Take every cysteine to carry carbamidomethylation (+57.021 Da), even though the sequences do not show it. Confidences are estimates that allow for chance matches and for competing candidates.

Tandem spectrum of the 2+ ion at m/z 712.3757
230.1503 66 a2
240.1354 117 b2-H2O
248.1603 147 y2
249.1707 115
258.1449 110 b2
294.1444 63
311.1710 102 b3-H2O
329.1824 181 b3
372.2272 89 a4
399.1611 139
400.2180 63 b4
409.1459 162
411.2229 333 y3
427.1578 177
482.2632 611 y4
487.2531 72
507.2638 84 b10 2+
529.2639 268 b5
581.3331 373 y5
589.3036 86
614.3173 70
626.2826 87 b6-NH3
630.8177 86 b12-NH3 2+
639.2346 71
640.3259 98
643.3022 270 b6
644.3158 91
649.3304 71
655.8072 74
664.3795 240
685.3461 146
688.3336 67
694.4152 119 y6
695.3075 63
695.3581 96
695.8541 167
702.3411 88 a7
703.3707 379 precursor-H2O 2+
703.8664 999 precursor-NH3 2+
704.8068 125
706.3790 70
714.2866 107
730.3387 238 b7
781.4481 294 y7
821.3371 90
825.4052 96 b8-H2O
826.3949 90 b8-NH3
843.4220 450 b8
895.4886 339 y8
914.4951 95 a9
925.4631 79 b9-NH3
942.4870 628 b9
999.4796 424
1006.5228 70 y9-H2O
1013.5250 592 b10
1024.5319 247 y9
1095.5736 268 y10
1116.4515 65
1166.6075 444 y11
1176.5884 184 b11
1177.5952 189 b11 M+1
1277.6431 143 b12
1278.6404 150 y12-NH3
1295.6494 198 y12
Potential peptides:
* KEAAENSLVAYTK - almost certain
Modified residues: none
Calculated monoisotopic mass: 1422.7355 Da
Precursor mass error: +1.0 ppm
Bonds covered: 12 of 12
Residues whose order the peaks leave open: none

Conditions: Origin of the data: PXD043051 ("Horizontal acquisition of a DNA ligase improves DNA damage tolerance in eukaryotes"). Organism of origin: Adineta vaga. Sample conditions: material: whole animal soluble protein extract. The sample was digested using trypsin. Instrument | timsTOF Pro.